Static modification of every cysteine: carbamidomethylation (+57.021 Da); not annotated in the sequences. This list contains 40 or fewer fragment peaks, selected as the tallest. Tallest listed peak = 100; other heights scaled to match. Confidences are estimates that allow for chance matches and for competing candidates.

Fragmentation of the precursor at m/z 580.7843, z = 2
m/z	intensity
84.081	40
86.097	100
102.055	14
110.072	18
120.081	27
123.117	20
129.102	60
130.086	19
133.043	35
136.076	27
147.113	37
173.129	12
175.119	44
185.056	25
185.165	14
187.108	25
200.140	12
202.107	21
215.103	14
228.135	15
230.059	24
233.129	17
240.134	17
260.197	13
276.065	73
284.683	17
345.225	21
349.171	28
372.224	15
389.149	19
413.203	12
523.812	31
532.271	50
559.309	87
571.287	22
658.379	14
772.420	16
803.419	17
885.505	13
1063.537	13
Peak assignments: y1 +K (147.113); y3 +SD (349.171); y5 +PL (559.309); y6 +V (658.379); y7 +N (772.420); y8 +L (885.505); b2 +CD (276.065); b3 +L (389.149); y1-H2O (129.102); y1-NH3 (130.086); a1 (133.043); int. LN-CO (200.140); int. LN (228.135); int. PLSD (413.203); imm(K-NH3) (84.081); imm(L/I) (86.097)
Call: CDLNVPLSDK
Estimated probability: 0.99
Next best: none
Mods: only the fixed ones
Chemical formula: C48H81N13O18S
Theoretical neutral mass: 1159.5543 Da
Intensity explained: 53%
Bond coverage: 6 of 9
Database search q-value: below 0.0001
Source protein: Phosphoglycerate kinase (Esi_0151_0005, D8LFP9)

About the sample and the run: This one is from Ectocarpus siliculosus. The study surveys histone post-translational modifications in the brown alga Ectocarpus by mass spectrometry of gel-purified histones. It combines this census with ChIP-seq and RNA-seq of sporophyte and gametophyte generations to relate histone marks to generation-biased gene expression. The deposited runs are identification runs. The sample: strain: Ec32; material: histones from isolated nuclei; extract: acid-extracted histones, SDS-PAGE gel band, protease digest. Protease: trypsin. The peptide ions were fragmented by HCD; the mass spectrometer was Q Exactive HF-X.